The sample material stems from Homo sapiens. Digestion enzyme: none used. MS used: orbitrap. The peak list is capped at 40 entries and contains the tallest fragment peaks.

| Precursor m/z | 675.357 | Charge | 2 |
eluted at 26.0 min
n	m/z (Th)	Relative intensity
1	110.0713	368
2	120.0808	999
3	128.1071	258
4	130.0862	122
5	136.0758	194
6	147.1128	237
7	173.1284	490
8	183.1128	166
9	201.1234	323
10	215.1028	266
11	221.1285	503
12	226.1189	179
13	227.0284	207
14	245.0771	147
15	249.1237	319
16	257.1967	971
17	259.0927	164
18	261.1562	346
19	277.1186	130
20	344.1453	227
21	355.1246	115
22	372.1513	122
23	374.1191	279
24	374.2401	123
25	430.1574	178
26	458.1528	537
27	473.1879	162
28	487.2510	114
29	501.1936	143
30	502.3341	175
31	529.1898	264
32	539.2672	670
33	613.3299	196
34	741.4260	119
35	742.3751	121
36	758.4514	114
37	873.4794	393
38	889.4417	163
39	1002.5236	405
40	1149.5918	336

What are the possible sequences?
VTFEDQQKINK 99%

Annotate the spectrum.
120.08	imm(F)
130.09	y1-NH3
147.11	y1
173.13	a2
183.11	b2-H2O
201.12	b2
261.16	y2
372.15	internal DQQ
374.24	y3
501.19	internal EDQQ
502.33	y4
741.43	y6-NH3
758.45	y6
873.48	y7
1002.52	y8
1149.59	y9

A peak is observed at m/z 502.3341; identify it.
Peak at m/z 502.3341, assigned y4: the last 4 residues (KINK), charge 1+.

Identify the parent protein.
Prefoldin subunit 4 (PFDN4, Q9NQP4), residues 15 to 25.